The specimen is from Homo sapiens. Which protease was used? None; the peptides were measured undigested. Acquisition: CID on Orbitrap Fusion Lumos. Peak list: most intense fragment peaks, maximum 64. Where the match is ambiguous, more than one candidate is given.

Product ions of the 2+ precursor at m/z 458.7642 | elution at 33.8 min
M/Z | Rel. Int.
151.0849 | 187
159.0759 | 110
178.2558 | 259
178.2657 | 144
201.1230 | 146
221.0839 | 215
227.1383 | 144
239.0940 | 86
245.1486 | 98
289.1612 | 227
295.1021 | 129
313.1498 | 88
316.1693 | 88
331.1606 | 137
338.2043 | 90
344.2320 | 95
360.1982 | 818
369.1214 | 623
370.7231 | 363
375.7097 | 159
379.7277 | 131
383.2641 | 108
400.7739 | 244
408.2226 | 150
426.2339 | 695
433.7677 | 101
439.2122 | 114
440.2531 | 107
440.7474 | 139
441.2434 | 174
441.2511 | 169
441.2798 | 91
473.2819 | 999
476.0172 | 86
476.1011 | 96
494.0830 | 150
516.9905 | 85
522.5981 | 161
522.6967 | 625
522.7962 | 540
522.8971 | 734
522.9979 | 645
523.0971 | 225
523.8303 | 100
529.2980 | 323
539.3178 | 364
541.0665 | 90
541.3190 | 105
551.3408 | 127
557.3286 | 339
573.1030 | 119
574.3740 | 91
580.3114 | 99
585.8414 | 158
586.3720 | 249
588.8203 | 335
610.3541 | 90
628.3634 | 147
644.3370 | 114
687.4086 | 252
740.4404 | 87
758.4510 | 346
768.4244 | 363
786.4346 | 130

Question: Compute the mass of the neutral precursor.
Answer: 915.514 Da, the result of (m/z minus 1.00728) times 2.

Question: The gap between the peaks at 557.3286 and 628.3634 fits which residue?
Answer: Difference 71.0348, in line with alanine (A) (residue mass 71.0371).

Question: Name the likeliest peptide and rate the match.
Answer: SAATLLANR
How sure: fairly high, 95%

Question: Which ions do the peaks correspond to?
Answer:
159.0759 → b2
289.1612 → y2
313.1498 → b4-18
331.1606 → b4
360.1982 → y3
370.7231 → y7-18^2
379.7277 → y7^2
426.2339 → b5-18
473.2819 → y4
539.3178 → b6-18
557.3286 → b6
610.3541 → b7-18
628.3634 → b7
687.4086 → y6
740.4404 → y7-18
758.4510 → y7

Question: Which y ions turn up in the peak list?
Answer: y2, y3, y4, y6 and y7.

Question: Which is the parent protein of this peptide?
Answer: Serine/threonine-protein kinase PINK1, mitochondrial (PINK1, Q9BXM7), residues 535 to 543.

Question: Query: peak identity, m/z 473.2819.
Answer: Identity of m/z 473.2819: y4 - the last 4 residues (LANR), charge 1+.

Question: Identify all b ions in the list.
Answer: b2, b4, b6 and b7.